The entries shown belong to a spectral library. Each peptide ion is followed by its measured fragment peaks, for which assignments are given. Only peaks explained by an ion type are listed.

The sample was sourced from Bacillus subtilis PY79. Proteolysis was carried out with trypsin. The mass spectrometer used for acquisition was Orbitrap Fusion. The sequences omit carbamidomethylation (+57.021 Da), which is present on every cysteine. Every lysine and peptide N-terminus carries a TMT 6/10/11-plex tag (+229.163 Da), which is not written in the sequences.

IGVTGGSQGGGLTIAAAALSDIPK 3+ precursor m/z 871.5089
183.150 5 internal IP-CO
211.145 5 internal IP
230.171 35 tag ion
376.277 21 y1
473.330 100 y2
499.346 12 b3
586.415 18 y3
600.394 9 b4
657.417 5 b5
701.443 10 y4
714.436 11 b6
788.475 16 y5
801.470 11 b7
901.555 9 y6
911.513 5 b8-H2O
929.528 22 b8
972.594 5 y7
986.551 24 b9
1043.573 23 b10
1082.582 8 b11-H2O
1100.593 62 b11
1185.687 7 a12
1213.677 22 b12
1296.714 52 b13-H2O
1314.727 39 b13
1409.800 21 b14-H2O
1480.838 5 b15-H2O
1498.851 9 b15
Confidence: 0.98

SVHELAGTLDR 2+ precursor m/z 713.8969
110.072 11 imm(H)
158.093 4 y1-NH3
175.119 37 y1
230.171 41 tag ion
237.135 3 internal VH
267.109 6 internal HE
273.120 5 y2-NH3
289.208 10 a1
317.203 32 b1
362.184 3 internal HEL-H2O
366.178 4 internal VHE
380.194 3 internal HEL
388.277 13 a2
398.261 3 b2-H2O
403.231 3 y3
416.272 23 b2
462.262 5 b7++
525.336 8 a3
553.331 29 b3
561.300 6 y5
632.338 10 y6
654.379 11 a4
682.375 66 b4
745.423 24 y7
795.458 30 b5
856.453 4 y8-H2O
866.496 19 b6
874.465 18 y8
923.516 4 b7
1006.553 16 b8-H2O
1011.524 26 y9
1110.591 12 y10
1426.789 100 precursor
Confidence: 0.99

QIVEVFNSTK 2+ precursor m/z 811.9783
120.081 5 imm(F)
230.171 100 tag ion
330.235 27 a1
358.230 83 b1
376.277 30 y1
443.320 16 a2
471.314 52 b2
477.325 16 y2
542.388 7 a3
564.357 19 y3
570.383 39 b3
661.375 4 y4-NH3
671.431 8 a4
678.401 20 y4
699.426 62 b4
770.499 6 a5
798.494 19 b5
825.469 25 y5
924.537 13 y6
945.564 4 b6
1053.580 5 y7
1059.607 5 b7
1060.610 5 b7 iso1
1152.648 9 y8
1153.651 9 y8 iso1
Confidence: 0.99